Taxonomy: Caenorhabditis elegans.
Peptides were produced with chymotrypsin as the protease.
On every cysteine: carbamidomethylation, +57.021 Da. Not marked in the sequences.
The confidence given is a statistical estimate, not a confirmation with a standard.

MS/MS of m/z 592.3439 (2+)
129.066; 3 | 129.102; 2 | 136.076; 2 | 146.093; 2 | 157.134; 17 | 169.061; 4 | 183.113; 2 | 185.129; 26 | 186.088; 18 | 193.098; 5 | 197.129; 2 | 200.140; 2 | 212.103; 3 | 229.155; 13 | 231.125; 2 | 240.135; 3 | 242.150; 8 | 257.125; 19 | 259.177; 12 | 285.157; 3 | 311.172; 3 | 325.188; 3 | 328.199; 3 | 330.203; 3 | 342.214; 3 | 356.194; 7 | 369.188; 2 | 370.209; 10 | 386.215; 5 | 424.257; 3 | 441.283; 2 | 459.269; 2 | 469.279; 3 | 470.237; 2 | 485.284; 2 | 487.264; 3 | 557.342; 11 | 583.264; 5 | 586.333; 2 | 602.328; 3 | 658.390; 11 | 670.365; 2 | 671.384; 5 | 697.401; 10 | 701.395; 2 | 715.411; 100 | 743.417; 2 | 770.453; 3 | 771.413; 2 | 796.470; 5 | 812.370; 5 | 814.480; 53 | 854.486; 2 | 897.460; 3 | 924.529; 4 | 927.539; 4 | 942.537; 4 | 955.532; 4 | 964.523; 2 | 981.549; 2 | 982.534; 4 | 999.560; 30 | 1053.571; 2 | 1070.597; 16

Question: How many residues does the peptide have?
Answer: Residue count: 12.

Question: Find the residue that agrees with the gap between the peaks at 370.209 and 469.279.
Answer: gap=99.070; residue=valine (V); residue mass=99.068

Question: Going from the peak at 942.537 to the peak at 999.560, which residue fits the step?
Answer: Delta = 57.023; match: glycine (G) (residue mass 57.021).

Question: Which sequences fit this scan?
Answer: IAGQVGTARTPL [secure, 99%]

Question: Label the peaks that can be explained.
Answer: {"129.066": "internal AG", "157.134": "a2", "185.129": "b2", "186.088": "internal GQ", "229.155": "y2", "242.150": "b3", "257.125": "internal AGQ", "285.157": "internal GQV", "330.203": "y3", "342.214": "a4", "356.194": "internal AGQV", "370.209": "b4", "386.215": "internal GTAR", "441.283": "a5", "469.279": "b5", "557.342": "y5", "658.390": "y6", "697.401": "y7-H2O", "715.411": "y7", "796.470": "y8-H2O", "814.480": "y8", "854.486": "b9", "924.529": "y9-H2O", "927.539": "a10", "942.537": "y9", "955.532": "b10", "981.549": "y10-H2O", "982.534": "y10-NH3", "999.560": "y10", "1053.571": "y11-NH3", "1070.597": "y11"}

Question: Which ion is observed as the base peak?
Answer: m/z 715.411 corresponds to y7, i.e. the last 7 residues (GTARTPL), charge 1+.